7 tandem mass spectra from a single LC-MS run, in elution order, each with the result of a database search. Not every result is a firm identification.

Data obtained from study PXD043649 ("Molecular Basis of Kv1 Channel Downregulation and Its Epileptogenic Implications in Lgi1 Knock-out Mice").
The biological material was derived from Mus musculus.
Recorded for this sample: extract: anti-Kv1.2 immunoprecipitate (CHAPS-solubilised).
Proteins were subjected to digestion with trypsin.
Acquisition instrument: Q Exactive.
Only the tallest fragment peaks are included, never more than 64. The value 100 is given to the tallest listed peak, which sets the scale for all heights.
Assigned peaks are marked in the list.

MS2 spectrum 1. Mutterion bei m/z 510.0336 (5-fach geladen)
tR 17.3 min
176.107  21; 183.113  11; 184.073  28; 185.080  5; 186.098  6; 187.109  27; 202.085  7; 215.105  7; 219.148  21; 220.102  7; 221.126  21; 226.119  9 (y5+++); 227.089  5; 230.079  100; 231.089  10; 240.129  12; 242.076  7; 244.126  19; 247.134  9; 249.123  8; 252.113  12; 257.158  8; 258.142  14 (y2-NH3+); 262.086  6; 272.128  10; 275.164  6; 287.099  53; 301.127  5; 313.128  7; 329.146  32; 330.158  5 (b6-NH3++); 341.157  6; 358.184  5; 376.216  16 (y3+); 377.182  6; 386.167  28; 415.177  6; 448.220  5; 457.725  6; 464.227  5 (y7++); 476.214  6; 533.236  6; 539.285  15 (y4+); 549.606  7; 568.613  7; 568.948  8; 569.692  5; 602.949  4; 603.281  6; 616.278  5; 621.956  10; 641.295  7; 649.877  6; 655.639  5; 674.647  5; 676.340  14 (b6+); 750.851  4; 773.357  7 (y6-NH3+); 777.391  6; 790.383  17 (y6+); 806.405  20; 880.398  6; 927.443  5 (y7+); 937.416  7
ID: RGDVFTC(cam)SVM(ox)HEALHNHYTQK, probable, 90%
PTMs: carbamidomethylation on C7 and oxidation on M10
Bond coverage: 6 of 20

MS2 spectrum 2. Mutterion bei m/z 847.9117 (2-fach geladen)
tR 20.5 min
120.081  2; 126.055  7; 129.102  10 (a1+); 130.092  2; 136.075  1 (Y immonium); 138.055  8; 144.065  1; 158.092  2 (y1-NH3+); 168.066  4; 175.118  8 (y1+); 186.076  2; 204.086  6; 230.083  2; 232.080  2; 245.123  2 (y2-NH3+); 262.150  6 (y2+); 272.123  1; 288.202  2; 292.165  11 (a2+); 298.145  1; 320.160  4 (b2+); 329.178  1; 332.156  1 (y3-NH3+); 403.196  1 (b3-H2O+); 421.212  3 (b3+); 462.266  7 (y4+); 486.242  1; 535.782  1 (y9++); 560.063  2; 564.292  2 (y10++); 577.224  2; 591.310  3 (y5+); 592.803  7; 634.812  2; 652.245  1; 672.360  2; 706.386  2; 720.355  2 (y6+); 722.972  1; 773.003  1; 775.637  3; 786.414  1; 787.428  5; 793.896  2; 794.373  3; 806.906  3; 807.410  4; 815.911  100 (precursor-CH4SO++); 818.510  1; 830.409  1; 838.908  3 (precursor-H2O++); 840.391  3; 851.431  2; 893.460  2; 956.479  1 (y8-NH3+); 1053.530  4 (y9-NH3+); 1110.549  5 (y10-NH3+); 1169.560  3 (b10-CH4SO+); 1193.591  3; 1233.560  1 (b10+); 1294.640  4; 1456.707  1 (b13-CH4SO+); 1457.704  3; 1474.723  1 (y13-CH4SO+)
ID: (cam)-VYTM(ox)GPPREELSSR, favoured, 75%

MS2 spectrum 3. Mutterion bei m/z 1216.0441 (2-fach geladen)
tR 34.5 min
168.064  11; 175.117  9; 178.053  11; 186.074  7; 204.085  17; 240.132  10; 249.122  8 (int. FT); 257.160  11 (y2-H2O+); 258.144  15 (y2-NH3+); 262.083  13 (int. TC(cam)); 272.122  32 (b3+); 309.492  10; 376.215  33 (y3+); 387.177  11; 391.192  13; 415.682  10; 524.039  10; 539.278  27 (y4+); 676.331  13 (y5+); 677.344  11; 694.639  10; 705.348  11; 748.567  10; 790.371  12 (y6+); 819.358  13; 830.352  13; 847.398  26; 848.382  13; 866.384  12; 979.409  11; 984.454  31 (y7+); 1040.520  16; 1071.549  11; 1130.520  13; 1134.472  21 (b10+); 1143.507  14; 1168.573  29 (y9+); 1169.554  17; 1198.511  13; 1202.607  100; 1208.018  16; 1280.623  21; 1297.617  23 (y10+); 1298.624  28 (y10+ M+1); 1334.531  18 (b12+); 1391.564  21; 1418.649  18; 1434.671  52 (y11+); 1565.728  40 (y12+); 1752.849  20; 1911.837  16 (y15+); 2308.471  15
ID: GDVFTC(cam)SVMHEALH(cam)NHYTQK, favoured, 65%; else GDVFTC(cam)SVMHEALHNH(cam)YTQK, outside chance, 5%

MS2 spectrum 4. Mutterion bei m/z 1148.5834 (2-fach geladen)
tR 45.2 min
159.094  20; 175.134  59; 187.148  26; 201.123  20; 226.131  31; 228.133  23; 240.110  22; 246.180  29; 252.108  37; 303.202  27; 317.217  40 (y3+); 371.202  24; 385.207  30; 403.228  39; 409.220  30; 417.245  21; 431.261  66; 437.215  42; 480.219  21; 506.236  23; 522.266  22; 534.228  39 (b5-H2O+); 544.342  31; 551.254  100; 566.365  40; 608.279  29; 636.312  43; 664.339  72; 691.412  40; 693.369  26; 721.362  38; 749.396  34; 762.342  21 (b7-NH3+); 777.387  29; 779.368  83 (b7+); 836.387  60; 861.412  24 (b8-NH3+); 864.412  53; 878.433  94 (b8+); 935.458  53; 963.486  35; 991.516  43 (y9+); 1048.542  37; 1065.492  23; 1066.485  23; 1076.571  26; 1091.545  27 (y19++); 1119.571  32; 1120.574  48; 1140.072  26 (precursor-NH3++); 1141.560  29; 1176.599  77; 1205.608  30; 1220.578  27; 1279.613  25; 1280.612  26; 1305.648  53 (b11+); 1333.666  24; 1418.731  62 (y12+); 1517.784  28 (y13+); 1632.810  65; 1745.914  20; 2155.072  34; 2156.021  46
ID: NKDGHINVQE(cam)LGDVM(ox)KQLGK, outside chance, 25%; else NKDGHINVQELGD(cam)VM(ox)KQLGK, outside chance, 5%

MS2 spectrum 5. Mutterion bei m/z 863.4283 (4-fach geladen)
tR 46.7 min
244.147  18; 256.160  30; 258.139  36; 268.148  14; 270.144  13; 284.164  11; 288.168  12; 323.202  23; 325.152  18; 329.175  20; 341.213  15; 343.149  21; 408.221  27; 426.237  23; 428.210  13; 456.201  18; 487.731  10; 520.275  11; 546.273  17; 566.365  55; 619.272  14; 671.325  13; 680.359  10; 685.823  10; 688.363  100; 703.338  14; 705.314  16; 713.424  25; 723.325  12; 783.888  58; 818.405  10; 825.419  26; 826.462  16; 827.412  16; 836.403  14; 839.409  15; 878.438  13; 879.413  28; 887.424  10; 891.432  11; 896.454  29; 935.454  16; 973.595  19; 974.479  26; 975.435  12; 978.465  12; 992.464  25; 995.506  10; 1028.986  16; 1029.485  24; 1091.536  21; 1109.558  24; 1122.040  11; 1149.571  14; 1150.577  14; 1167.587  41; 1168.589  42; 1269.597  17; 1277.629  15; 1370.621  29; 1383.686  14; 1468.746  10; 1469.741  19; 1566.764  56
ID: not identified

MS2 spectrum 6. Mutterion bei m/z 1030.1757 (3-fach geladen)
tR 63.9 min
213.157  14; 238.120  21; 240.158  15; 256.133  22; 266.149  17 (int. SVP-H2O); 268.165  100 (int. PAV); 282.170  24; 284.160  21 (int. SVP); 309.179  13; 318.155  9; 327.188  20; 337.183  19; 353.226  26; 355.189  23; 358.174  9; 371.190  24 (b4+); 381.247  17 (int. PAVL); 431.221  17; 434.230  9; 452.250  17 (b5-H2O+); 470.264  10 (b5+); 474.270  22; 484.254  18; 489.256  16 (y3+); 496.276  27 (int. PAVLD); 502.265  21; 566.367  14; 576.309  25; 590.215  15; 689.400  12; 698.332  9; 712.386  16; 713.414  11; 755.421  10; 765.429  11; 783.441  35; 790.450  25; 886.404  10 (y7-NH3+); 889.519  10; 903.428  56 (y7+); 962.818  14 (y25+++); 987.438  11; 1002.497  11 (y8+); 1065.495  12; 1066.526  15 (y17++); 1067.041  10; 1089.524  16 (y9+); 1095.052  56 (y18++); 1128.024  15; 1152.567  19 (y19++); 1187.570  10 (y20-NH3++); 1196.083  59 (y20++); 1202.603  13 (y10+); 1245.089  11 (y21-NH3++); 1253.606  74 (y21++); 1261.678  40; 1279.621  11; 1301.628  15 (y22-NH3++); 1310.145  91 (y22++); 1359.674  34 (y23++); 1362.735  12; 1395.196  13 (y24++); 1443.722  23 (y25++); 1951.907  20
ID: TTPAVLDSDGSYFLYNK(me)LSVPTSEWQR, favoured, 80%

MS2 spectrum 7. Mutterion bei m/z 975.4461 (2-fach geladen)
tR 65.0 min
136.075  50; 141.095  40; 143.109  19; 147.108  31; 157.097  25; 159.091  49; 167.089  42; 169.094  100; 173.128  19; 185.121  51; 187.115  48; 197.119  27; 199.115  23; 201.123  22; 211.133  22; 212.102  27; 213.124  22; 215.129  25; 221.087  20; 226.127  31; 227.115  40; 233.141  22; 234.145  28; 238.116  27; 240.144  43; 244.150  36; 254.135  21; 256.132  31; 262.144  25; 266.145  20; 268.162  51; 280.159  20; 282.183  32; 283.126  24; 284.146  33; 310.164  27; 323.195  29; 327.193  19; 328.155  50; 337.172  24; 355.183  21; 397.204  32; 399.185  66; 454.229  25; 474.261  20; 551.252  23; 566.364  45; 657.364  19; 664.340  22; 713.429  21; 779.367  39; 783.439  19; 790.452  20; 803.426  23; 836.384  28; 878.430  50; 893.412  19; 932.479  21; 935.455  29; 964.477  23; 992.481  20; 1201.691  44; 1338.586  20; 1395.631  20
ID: unknown